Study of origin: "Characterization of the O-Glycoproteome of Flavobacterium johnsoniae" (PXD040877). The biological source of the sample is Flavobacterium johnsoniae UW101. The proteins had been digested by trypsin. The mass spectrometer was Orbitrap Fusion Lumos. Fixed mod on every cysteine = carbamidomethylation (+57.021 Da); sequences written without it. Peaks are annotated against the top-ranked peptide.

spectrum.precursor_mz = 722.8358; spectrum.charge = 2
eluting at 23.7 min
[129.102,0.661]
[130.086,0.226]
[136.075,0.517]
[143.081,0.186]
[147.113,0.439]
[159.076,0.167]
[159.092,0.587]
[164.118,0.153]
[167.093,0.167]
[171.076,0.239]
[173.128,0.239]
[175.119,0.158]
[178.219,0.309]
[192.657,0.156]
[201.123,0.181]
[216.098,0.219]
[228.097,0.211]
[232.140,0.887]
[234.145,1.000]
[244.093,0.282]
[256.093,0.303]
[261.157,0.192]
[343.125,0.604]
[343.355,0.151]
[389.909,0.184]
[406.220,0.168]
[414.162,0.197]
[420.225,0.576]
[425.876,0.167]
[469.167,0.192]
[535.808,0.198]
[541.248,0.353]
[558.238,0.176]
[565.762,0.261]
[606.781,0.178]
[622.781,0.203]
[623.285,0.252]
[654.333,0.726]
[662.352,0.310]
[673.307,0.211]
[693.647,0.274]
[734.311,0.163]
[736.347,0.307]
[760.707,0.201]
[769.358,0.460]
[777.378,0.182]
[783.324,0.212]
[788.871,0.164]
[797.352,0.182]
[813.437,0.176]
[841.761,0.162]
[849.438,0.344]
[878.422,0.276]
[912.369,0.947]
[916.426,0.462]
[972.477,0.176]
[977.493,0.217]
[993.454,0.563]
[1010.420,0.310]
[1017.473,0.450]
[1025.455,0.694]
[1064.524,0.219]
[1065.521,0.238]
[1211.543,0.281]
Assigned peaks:
ion	m/z
y1 +K	147.113
y2 +S	234.145
y3 +W	420.225
y5 +EI	662.352
y6 +D	777.378
y7 +T	878.422
y8 +D	993.454
y9(2+) +H	565.762
y10(2+) +N	622.781
y11(2+) +T	673.307
b2 +VT	201.123
b7	783.324
b8 +E	912.369
b9 +I	1025.455
b10 +W	1211.543
y1-18	129.102
y1-17	130.086
a2	173.128
internal HDTD	469.167
Imm-W	159.092
y10(2+) iso1	623.285
Match: VTNHDTDEIWSK - 0.99
Modifications: none | Explained intensity: 42% | Backbone bonds with an ion: 11 of 11 | Organism: Flavobacterium johnsoniae | Measured neutral mass: 1443.657 Da | Specificity: one end was not made by the enzyme | Residues the ladder does not order: none